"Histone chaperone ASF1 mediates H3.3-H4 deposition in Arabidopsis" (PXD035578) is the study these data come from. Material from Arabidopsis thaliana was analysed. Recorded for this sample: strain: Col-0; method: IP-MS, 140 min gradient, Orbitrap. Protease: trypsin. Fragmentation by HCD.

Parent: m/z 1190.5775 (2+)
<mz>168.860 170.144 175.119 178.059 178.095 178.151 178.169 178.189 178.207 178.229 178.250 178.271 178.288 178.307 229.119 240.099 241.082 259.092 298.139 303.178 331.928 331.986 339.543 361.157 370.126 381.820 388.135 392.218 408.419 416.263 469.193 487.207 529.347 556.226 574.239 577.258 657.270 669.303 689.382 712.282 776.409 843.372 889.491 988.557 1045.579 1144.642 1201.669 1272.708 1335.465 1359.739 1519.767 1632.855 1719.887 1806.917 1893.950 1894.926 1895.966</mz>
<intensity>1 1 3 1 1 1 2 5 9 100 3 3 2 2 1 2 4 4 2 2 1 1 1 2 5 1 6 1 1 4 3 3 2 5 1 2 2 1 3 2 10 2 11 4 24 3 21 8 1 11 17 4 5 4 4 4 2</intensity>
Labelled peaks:
m/z 175.119: y1 +R
m/z 303.178: y2 +Q
m/z 416.263: y3 +I
m/z 529.347: y4 +I
m/z 689.382: y5 +C(+57.02)
m/z 776.409: y6 +S
m/z 889.491: y7 +I
m/z 988.557: y8 +V
m/z 1045.579: y9 +G
m/z 1144.642: y10 +V
m/z 1201.669: y11 +G
m/z 1272.708: y12 +A
m/z 1359.739: y13 +S
m/z 1519.767: y14 +C(+57.02)
m/z 1632.855: y15 +L
m/z 1719.887: y16 +S
m/z 1806.917: y17 +S
m/z 1893.950: y18 +S
m/z 259.092: b2 +EE
m/z 388.135: b3 +E
m/z 487.207: b4 +V
m/z 574.239: b5 +S
m/z 241.082: b2-H2O
m/z 370.126: b3-H2O
m/z 469.193: b4-H2O
m/z 556.226: b5-H2O
m/z 843.372: b8-H2O
m/z 229.119: int(EV)
Candidate peptides: {"EEEVSSSLC(+57.02)SAGVGVISC(+57.02)IIQR": 0.99}
Molecular formula: C97H166N28O37S2; Monoisotopic mass: 2379.1410 Da; Precursor mass error: -0.2 ppm; Intensity explained: 52%; Backbone bonds with an ion: 20 of 21